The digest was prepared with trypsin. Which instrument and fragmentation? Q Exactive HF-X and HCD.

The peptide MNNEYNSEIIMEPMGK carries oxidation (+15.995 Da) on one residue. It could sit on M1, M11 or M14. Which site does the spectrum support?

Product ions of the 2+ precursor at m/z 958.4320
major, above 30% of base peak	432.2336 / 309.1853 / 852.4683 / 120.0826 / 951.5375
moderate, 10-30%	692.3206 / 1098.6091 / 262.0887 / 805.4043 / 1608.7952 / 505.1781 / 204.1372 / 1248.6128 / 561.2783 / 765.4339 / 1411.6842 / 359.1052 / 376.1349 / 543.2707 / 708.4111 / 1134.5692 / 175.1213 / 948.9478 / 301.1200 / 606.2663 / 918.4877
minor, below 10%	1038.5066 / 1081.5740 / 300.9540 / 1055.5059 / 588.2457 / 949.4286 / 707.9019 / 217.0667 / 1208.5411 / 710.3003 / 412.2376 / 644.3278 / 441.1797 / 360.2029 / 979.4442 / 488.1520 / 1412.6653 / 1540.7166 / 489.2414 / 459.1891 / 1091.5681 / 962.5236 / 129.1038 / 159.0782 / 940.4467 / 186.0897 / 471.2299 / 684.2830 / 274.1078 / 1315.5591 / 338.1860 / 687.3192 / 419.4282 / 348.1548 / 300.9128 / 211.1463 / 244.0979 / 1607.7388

Ion evidence (b2 at 262.0887, y6 at 692.3206 and y7 at 805.4043) fits M1, not M11. Looking at b2 at 262.0887, y4 at 432.2336 and y6 at 692.3206, the match is with M1, not with M14. The peptide is M(ox)NNEYNSEIIMEPMGK; the site is M1.

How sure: 99%
Peak annotations: y1-18 at 129.1038; y2 at 204.1372; b2 at 262.0887; b3-17 at 359.1052; b3 at 376.1349; y4 at 432.2336; b4-64 at 441.1797; b4-17 at 488.1520; b4 at 505.1781; y5-18 at 543.2707; y5 at 561.2783; y6 at 692.3206; y7 at 805.4043; y8 at 918.4877; p-18(2+) at 949.4286; y10 at 1134.5692; y11 at 1248.6128; y12 at 1411.6842; y13 at 1540.7166